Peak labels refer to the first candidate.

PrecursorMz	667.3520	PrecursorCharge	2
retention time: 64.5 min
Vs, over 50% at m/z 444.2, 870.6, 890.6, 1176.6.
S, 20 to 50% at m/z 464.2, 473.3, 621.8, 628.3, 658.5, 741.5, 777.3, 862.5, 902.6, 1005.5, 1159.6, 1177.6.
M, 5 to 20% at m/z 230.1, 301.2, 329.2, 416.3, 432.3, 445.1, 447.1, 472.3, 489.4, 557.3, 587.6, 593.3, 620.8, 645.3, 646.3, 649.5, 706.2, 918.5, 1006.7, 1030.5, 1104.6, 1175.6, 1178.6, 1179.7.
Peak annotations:
464.2 → y3 +C[Carbamidomethyl]ER
593.3 → y4 +E
706.2 → y5 +L
777.3 → y6 +A
890.6 → y7 +I
1005.5 → y8 +D
329.2 → b1 +[TMT6plex]-V
444.2 → b2 +D
557.3 → b3 +I
628.3 → b4 +A
741.5 → b5 +L
870.6 → b6 +E
1030.5 → b7 +C[Carbamidomethyl]
1159.6 → b8 +E
447.1 → y3-NH3
301.2 → a1
416.3 → a2
658.5 → precursor-H2O++
445.1 → b2 M+1
1006.7 → y8 M+1
Best hit: [TMT6plex]-VDIALEC[Carbamidomethyl]ER (secure, 99%)
Mods: a TMT 6/10/11-plex tag on the N-terminus and carbamidomethylation on C7
Molecular formula: C53[13C]4H97N14[15N]O19S
Monoisotopic mass: 1332.6910 Da
Mass error: -1.2 ppm
Backbone bonds with an ion: 8 of 8
Observed mass: 1332.689 Da
Specificity: one end was not made by the enzyme
Order not shown by the fragments: none

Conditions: Sample organism: Homo sapiens. Recorded for this sample: material: bronchoalveolar lavage fluid supernatant; mixed groups: active TB pretreatment and end of treatment in one TMT set; extract: albumin and IgG depleted, C18 StageTip fractionated peptides; fraction: fraction 2. Proteolytic enzyme: trypsin. Instrument: Orbitrap Fusion Lumos (fragmentation by CID). Fragment m/z values are accurate only to about 0.5.